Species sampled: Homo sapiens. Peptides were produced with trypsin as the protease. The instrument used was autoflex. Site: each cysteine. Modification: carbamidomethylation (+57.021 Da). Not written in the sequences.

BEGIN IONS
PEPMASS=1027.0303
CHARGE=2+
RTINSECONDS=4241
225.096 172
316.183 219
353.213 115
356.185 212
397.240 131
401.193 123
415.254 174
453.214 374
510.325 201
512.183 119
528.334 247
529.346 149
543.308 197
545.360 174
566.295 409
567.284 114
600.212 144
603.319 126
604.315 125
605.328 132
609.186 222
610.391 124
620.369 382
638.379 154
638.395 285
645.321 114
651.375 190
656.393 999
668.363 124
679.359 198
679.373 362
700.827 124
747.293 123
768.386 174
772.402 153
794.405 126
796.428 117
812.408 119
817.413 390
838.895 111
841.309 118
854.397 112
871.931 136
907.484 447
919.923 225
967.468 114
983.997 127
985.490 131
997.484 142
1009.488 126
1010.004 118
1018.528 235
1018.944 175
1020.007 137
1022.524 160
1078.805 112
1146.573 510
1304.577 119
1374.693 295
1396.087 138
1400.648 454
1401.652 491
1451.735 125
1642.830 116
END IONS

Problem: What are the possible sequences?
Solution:
1. SHIDLIDLDTIDVSNLNR - very high, 98%

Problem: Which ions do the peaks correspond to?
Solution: 1146.573 -> y10 | 907.484 -> b8 | 566.295 -> b5 | 817.413 -> y7 | 453.214 -> b4 | 679.373 -> b6 | 1374.693 -> y12 | 1018.528 -> precursor-NH3 2+ | 225.096 -> b2 | 1022.524 -> b9 | 603.319 -> y5 | 794.405 -> b7

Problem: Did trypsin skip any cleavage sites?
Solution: Zero.

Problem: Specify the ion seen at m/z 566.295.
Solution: The ion b5 gives the peak at m/z 566.295; it corresponds to the first 5 residues (SHIDL), charge 1+.

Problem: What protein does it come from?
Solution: SUMO-activating enzyme subunit 2 (UBA2, Q9UBT2), residues 42 to 59.